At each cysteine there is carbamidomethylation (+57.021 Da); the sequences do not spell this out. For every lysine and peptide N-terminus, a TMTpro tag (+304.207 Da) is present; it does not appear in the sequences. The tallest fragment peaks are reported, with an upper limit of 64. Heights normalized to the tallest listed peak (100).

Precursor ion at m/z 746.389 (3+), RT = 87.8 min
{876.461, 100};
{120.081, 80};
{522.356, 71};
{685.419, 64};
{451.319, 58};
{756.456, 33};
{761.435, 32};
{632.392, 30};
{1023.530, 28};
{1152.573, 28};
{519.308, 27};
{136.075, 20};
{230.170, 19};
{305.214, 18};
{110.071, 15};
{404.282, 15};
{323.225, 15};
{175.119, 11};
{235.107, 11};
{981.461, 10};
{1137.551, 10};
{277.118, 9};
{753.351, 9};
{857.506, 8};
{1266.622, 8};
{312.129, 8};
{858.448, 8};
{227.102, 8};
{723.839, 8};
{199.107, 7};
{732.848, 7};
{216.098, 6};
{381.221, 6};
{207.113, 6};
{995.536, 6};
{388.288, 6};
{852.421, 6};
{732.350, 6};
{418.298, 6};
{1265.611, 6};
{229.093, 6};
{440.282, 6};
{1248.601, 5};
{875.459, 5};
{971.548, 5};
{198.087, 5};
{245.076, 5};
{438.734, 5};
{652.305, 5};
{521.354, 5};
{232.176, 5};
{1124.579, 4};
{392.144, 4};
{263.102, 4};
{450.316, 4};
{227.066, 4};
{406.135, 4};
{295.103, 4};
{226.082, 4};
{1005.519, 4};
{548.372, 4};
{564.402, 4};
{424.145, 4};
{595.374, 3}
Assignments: {"y1": 451.319, "y2": 522.356, "y3": 685.419, "y4": 756.456, "y5": 857.506, "y6": 971.548, "b1": 404.282, "b2": 519.308, "b3": 632.392, "b4": 761.435, "b5": 876.461, "b6": 1023.530, "b7": 1152.573, "b8": 1266.622, "b5-H2O": 858.448, "b6-H2O": 1005.519, "b8-H2O": 1248.601, "a6": 995.536, "a7": 1124.579, "internal NT-H2O": 198.087, "internal AY-CO": 207.113, "internal NT": 216.098, "internal ED-H2O": 227.066, "internal NN": 229.093, "internal AY": 235.107, "internal ED": 245.076, "internal DF": 263.102, "internal FE": 277.118, "internal EDF": 392.144, "Imm-F": 120.081, "Imm-Y": 136.075, "cleaved tag": 305.214}
Call: VDLEDFENNTAYAK (very high, 99%)
PTMs: only the fixed ones
Molecular formula: C87[13C]14H155N19[15N]4O33
Calculated monoisotopic mass: 2236.1509 Da
Explained intensity: 76%
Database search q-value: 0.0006
Protein: Microfibril-associated glycoprotein 4 (MFAP4, P55083)
Location: 130-143

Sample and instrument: The biological material was derived from Homo sapiens. The proteins underwent trypsin digestion. Acquisition details: instrument Orbitrap Exploris 480, fragmentation HCD.